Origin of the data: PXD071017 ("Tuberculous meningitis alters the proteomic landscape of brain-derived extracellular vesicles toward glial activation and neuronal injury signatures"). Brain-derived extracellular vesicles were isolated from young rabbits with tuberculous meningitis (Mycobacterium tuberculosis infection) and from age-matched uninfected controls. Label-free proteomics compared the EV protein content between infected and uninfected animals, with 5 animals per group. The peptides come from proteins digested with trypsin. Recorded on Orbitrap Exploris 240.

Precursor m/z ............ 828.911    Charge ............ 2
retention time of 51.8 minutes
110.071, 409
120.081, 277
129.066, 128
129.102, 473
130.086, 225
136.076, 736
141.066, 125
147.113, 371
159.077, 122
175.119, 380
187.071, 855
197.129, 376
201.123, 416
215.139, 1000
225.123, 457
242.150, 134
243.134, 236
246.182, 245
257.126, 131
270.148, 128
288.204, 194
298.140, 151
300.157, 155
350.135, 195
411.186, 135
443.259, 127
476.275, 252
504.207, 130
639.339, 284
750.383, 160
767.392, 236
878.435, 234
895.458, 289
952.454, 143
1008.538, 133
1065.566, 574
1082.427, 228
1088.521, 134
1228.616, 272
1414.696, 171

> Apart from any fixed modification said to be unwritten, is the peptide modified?
No reportable modification.

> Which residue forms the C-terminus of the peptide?
Lysine, symbol K.

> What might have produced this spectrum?
ELGEYGLQQYTEVK, 99%

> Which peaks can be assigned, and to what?
129.10,y1-18
130.09,y1-17
136.08,immonium Y
147.11,y1
159.08,int GE-28
187.07,int GE
215.14,a2
225.12,b2-18
242.15,int LQ
243.13,b2
246.18,y2
257.13,int QQ
300.16,b3
350.14,int GEY
411.19,b4-18
476.28,y4
639.34,y5
767.39,y6
878.44,y7-17
895.46,y7
1008.54,y8
1065.57,y9
1228.62,y10
1414.70,y12

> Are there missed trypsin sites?
The peptide contains none.